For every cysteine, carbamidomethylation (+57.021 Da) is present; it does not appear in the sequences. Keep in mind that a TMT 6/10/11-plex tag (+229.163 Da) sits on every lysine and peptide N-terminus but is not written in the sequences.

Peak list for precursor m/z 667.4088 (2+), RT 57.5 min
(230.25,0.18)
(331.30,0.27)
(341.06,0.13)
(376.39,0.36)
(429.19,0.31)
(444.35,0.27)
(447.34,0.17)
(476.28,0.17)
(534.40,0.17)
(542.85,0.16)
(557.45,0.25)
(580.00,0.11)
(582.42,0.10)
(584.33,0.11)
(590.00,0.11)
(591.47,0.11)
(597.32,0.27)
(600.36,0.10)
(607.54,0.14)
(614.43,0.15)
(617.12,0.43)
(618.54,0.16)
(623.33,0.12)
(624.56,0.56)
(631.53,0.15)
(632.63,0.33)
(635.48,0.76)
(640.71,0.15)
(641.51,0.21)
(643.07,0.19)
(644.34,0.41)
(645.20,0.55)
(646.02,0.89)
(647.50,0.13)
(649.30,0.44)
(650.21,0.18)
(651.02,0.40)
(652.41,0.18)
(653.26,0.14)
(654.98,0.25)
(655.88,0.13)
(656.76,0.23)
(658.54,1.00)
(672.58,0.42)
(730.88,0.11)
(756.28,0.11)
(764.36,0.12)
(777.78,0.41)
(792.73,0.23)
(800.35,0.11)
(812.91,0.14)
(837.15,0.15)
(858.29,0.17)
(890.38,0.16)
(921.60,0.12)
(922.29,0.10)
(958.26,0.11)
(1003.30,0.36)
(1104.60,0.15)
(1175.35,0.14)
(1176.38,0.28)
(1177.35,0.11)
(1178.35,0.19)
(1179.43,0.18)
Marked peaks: 376.39 (y1 +K); 447.34 (y2 +A); 534.40 (y3 +S); 331.30 (b1 +T); 444.35 (b2 +L); 557.45 (b3 +L); 672.58 (b4 +D); 658.54 (p-H2O^2)
Ranked matches:
* TLLDQSAK	confident, 99%
Mods: only the fixed ones | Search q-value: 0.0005 | Protein match: Dual oxidase maturation factor 2 (DUOXA2, Q1HG44) | Residues: 280-287 | Order not shown by the fragments: none

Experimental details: The sample comes from Homo sapiens. Conditions of this sample: run type: fraction series; material: hiPSC-derived pancreatic endocrine cells and adult pancreatic islets (mixed in TMT pool); extract: basic pH reversed-phase peptide fraction. Digestion of the proteins employed trypsin. Acquisition details: instrument Orbitrap Fusion, fragmentation CID. Fragment tolerance: 0.5 m/z.